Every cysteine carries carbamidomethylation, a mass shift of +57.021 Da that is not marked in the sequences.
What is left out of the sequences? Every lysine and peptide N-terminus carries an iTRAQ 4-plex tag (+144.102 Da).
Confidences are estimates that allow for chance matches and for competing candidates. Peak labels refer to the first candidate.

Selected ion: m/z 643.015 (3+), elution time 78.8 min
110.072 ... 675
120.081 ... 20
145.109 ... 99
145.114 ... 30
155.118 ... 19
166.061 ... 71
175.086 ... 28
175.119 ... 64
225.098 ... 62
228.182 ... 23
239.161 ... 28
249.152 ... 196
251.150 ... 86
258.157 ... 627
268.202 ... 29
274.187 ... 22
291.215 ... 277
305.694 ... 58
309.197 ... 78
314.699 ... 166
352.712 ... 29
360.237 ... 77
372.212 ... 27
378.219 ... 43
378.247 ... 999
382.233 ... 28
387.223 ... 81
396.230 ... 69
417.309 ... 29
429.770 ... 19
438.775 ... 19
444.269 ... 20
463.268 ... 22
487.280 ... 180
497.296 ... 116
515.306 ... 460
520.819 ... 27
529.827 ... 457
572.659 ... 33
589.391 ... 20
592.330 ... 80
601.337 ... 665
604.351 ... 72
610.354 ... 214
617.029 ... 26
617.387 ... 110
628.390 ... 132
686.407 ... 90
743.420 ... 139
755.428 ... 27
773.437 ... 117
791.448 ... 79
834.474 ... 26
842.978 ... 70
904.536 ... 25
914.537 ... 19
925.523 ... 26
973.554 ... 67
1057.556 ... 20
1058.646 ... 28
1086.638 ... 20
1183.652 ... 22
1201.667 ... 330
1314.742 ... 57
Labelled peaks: 291.215 y1 +K; 378.247 y2 +S; 515.306 y3 +H; 258.157 y3++; 628.390 y4 +I; 314.699 y4++; 743.420 y5 +D; 372.212 y5++; 417.309 b1 +K; 617.387 b3 +AE; 309.197 b3++; 352.712 b4++ +S; 791.448 b5 +S; 396.230 b5++; 904.536 b6 +L; 274.187 y1-NH3; 360.237 y2-H2O; 497.296 y3-H2O; 249.152 y3-H2O++; 305.694 y4-H2O++; 925.523 y7-H3PO4; 463.268 y7-H3PO4++; 686.407 b4-H2O; 773.437 b5-H2O; 387.223 b5-H2O++; 973.554 b7-H3PO4; 487.280 b7-H3PO4++; 1086.638 b8-H3PO4; 1201.667 b9-H3PO4; 601.337 b9-H3PO4++; 1314.742 b10-H3PO4; 589.391 a3; 610.354 parent-H3PO4+++; 225.098 int. HS; 251.150 int. IH; 110.072 imm(H); 145.109 whole tag
Call: KAESSLS[Phospho]LDIHSK
Reliability: near certain, 99%
Monoisotopic mass: 1926.0189 Da
Matched intensity: 83%
Protein match: Signal-induced proliferation-associated 1-like protein 1 (Sipa1l1, Q8C0T5)
Species: Mus musculus
Neutral mass: 1926.023 Da
Order taken from the database: A2-E3, S7-L8

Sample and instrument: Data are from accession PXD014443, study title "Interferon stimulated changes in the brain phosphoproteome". This sample is of Mus musculus origin. Conditions of this sample: material: primary astrocytes; extract: singly phosphorylated peptides; fraction: 2. The peptides result from digestion with trypsin. Analysis was carried out on Q Exactive.